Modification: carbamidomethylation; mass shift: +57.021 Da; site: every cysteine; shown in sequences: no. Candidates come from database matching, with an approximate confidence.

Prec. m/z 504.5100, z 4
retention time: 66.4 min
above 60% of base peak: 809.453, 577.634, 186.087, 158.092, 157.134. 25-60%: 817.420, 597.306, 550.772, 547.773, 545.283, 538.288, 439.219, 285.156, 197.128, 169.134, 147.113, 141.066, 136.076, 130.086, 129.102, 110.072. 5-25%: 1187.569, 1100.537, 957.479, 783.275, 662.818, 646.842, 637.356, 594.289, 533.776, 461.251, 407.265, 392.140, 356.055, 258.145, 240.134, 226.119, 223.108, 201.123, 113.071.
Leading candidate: NAVPPVIHSPNDHVVYEK, fairly confident, 90%
Chemical formula: C91H139N25O27 | Theoretical neutral mass: 2014.0272 Da | Source protein: Interleukin-1 receptor accessory protein (IL1RAP, Q9NPH3) | Protein positions: 239-256 | Species: Homo sapiens | Observed mass: 2014.011 Da | Stretches of unproven order: N1-A2, P5-I7, P10-H13, Y16-E17
Peak identities: 110.07: Imm-H, 129.10: y1-H2O, 130.09: y1-NH3, 136.08: Imm-Y, 147.11: y1, 158.09: a2, 169.13: internal VP-CO, 186.09: b2, 197.13: internal VP, 258.15: y2-H2O, 285.16: b3, 407.27: internal PPVI, 439.22: y3, 461.25: b5-H2O, 538.29: y4, 545.28: y14+++, 550.77: y9++, 577.63: y15+++, 594.29: y10++, 637.36: y5, 662.82: y11++, 817.42: y14++, 1100.54: y9, 1187.57: y10

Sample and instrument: The sample analysed here came from Homo sapiens. Peptides were generated by digestion with trypsin. Method used for fragmentation: HCD.